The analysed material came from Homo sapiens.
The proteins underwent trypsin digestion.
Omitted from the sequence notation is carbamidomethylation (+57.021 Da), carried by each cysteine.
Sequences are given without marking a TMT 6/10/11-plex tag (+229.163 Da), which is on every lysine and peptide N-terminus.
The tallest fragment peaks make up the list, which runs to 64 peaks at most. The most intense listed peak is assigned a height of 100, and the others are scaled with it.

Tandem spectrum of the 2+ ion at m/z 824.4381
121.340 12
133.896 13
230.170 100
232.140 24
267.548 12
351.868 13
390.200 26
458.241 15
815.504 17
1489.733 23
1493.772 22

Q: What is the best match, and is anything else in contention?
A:
- CWQEKPEGR - 0.99

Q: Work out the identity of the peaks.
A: y2 at 232.140, y4 at 458.241, y5 at 815.504, b1 at 390.200, whole tag at 230.170

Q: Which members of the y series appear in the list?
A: y2, y4 and y5.

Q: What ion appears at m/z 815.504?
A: Peak m/z 815.504 -> y5: the last 5 residues (KPEGR), charge 1+.

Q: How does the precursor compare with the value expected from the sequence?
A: We calculate m/z 824.4375, so the error is +0.7 ppm.